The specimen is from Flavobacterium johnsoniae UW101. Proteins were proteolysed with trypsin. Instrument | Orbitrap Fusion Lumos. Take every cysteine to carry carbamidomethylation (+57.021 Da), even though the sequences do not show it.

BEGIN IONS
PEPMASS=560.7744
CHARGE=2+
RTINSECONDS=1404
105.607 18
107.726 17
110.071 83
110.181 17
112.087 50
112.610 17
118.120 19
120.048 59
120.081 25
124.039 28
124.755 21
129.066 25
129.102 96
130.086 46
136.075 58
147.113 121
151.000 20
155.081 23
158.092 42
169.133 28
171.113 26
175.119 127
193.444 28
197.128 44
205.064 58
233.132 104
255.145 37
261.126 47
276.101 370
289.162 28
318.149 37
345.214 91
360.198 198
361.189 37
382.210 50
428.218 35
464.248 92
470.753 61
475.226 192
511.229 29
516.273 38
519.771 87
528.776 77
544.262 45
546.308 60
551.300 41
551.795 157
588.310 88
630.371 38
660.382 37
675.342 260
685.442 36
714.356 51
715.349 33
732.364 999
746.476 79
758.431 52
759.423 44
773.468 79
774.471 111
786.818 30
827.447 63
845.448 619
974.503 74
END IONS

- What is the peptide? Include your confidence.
  AGM(ox)LGSIDANR [0.99]

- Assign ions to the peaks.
  175.12 y1, 289.16 y2, 360.20 y3, 475.23 y4, 588.31 y5, 675.34 y6, 732.36 y7, 845.45 y8, 129.07 b2, 276.10 b3, 158.09 y1-NH3, 714.36 y7-H2O, 382.21 b5-CH4SO, 528.78 parent-CH4SO 2+, 171.11 int LG, 205.06 int GM(ox), 233.13 int M(ox)L-CO, 261.13 int M(ox)L, 318.15 int GM(ox)L, 112.09 imm(R-NH3)

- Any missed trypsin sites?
  No, none.

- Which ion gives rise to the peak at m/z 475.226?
  The peak at m/z 475.226 is the ion y4, which here means the last 4 residues (DANR), charge 1+.